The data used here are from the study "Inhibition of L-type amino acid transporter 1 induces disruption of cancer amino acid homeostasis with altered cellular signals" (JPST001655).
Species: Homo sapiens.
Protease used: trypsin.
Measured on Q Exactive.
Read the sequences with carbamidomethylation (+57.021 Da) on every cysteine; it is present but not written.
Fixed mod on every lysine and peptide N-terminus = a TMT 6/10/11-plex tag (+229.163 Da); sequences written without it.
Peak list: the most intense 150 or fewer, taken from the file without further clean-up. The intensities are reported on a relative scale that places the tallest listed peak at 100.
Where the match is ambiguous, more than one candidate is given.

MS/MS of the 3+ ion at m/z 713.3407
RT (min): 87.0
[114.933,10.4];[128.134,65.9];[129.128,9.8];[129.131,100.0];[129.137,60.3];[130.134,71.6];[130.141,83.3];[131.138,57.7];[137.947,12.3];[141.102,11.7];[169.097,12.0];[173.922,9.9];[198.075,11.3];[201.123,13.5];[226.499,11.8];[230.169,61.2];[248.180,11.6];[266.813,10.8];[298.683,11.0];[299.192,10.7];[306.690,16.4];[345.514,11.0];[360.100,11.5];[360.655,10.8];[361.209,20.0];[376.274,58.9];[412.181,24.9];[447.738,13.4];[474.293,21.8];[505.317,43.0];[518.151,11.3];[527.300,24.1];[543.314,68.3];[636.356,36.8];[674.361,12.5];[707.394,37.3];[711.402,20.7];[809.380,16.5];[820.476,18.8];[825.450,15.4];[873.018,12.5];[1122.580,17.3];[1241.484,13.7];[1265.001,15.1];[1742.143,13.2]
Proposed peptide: MLS[+79.9663]PANS[+79.9663]LDIAMEK
Reliability: 0.99
Modified residues: phosphorylation on S3 and phosphorylation on S7
Molecular formula: C80[13C]8H152N18[15N]2O32P2S2
Calculated monoisotopic mass: 2137.0007 Da
Cleavages seen: 8 of 13
Source protein: Zinc finger protein 40 (HIVEP1, P15822)
Location: 1747-1760
Protein's organism: Homo sapiens
Measured neutral mass: 2137.000 Da
Residues the ladder does not order: S3-A5, N6-D9
Annotation:
128.134 → reporter ion
129.128 → reporter ion
129.131 → reporter ion
129.137 → reporter ion
130.134 → reporter ion
130.141 → reporter ion
131.138 → reporter ion
141.102 → internal PA-CO
169.097 → internal PA
230.169 → cleaved tag
361.209 → b1
376.274 → y1
474.293 → b2
505.317 → y2
543.314 → b3-H3PO4
636.356 → y3
707.394 → y4
711.402 → b5-H3PO4
809.380 → b5
820.476 → y5
825.450 → b6-H3PO4